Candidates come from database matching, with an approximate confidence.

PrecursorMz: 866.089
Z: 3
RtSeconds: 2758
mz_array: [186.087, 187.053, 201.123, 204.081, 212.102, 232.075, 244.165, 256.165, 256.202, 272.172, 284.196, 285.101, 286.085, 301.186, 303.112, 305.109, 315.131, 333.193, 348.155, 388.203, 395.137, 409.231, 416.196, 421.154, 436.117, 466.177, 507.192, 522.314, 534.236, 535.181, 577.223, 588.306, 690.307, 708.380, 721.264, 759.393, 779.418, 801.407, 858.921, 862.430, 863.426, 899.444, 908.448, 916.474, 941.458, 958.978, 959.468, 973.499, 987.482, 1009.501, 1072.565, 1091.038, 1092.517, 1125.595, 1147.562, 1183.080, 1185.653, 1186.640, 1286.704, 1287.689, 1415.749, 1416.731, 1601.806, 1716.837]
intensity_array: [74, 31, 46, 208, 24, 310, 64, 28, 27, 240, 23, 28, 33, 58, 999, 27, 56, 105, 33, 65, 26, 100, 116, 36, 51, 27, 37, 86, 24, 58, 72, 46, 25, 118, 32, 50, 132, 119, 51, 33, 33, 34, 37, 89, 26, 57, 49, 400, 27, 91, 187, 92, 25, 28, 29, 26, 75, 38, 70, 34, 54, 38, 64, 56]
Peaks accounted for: 303.112 b3 | 973.499 y9 | 232.075 b2 | 272.172 y2 | 204.081 a2 | 1072.565 y10 | 779.418 y7 | 801.407 y15²⁺ | 708.380 y6 | 416.196 b4 | 409.231 y3 | 1091.038 y20²⁺ | 1009.501 y19²⁺ | 916.474 y8 | 522.314 y4 | 1185.653 y11 | 1286.704 y12 | 388.203 a4 | 1601.806 y15 | 958.978 y18²⁺ | 1716.837 y16 | 1415.749 y13 | 858.921 y16²⁺ | 201.123 int(TV) | 908.448 y17²⁺ | 899.444 y8-NH3 | 285.101 b3-H2O | 256.165 int(AAL)
Ranked matches:
1. C(cam)AALYTTVDGEETLVGHAGELHPR, high
Elemental formula: C111H174N32O38S | Backbone bonds with an ion: 19 of 23 | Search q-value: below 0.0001 | Order not shown by the fragments: C1-A2, G10-E11, G19-E20, P23-R24

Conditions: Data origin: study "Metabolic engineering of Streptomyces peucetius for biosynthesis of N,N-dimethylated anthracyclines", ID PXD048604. organism=Streptomyces peucetius subsp. caesius. Proteolytic enzyme: trypsin. Setup: Q Exactive HF, HCD.